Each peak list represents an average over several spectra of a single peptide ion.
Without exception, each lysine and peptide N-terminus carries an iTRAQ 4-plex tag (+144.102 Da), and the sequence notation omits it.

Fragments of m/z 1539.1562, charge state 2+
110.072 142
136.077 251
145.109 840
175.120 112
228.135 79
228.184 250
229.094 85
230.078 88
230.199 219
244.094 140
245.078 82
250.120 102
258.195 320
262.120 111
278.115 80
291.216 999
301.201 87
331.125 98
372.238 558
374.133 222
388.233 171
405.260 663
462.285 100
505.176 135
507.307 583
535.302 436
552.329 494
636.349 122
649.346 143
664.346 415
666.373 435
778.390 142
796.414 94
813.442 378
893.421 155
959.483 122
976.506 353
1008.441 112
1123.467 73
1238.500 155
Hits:
1) INYENDDDDEEEDDFVYFNFNK, probability 99%
PTMs: only the fixed ones
Calculated mass: 3076.2978 Da
Cleavages seen: 15 of 21
Residues the ladder does not order: E10-V16
Peak labels:
- 136.077: imm Y
- 145.109: whole tag
- 230.078: internal ND
- 230.199: a1
- 244.094: internal EN
- 245.078: internal DE
- 250.120: internal NY-CO
- 258.195: b1
- 262.120: internal FN
- 278.115: internal NY
- 291.216: y1
- 372.238: b2
- 388.233: y2-NH3
- 405.260: y2
- 507.307: a3
- 535.302: b3
- 552.329: y3
- 636.349: a4
- 649.346: y4-NH3
- 664.346: b4
- 666.373: y4
- 778.390: b5
- 796.414: y5-NH3
- 813.442: y5
- 893.421: b6
- 959.483: y6-NH3
- 976.506: y6
- 1008.441: b7
- 1123.467: b8
- 1238.500: b9

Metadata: organism=Plasmodium falciparum. Peptides were fragmented with HCD.